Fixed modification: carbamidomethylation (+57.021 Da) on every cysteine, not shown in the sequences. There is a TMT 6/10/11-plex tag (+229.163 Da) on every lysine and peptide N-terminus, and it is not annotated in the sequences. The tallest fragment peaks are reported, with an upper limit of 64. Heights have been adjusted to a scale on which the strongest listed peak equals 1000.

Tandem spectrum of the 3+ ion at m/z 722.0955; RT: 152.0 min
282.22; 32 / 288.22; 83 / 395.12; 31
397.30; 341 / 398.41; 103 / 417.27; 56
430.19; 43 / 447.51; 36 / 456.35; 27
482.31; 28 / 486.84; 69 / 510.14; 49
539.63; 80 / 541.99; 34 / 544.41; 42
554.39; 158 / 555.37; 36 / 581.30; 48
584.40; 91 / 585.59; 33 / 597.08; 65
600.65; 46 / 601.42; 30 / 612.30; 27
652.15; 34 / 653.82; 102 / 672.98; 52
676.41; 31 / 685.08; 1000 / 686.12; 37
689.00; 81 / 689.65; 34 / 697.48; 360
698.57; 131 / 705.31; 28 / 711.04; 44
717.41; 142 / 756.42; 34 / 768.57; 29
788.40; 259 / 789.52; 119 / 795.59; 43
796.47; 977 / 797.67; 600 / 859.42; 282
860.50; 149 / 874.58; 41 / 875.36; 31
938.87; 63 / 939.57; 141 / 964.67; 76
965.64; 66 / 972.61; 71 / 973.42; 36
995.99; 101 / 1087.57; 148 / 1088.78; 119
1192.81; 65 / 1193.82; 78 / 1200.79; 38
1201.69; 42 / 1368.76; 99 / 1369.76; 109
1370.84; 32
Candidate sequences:
* LLAGLVPAIDLAAYHELR [firm]
Modified residues: only the fixed ones; Explained intensity: 75%; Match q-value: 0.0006; Protein match: Armadillo-type fold (PAPYR_6159, A0ABQ8UIE4); Organism: Paratrimastix pyriformis; Precursor neutral mass: 2163.265 Da
Peak labels:
y2: 288.22
y3: 417.27
y7^2+: 430.19
b2: 456.35
y8^2+: 486.84
y9^2+: 544.41
y4: 554.39
y4 iso1: 555.37
b4: 584.40
b4 iso1: 585.59
b10^2+: 597.08
b11^2+: 653.82
y12^2+: 685.08
b12^2+: 689.00
b5: 697.48
b5 iso1: 698.57
y5: 717.41
a6: 768.57
y6: 788.40
y6 iso1: 789.52
b6: 796.47
b6 iso1: 797.67
y7: 859.42
y7 iso1: 860.50
b15^2+: 874.58
b8: 964.67
y8: 972.61
y8 iso1: 973.42
b17^2+: 995.99
y9: 1087.57
b10: 1192.81
y10: 1200.79
y12: 1368.76

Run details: Derived from Paratrimastix pyriformis. Conditions of this sample: material: cells; tmt channels: differential centrifugation subcellular fractions (LOPIT). enzyme=trypsin. Which instrument and fragmentation? Orbitrap Fusion and CID. Fragment tolerance: 0.5 m/z.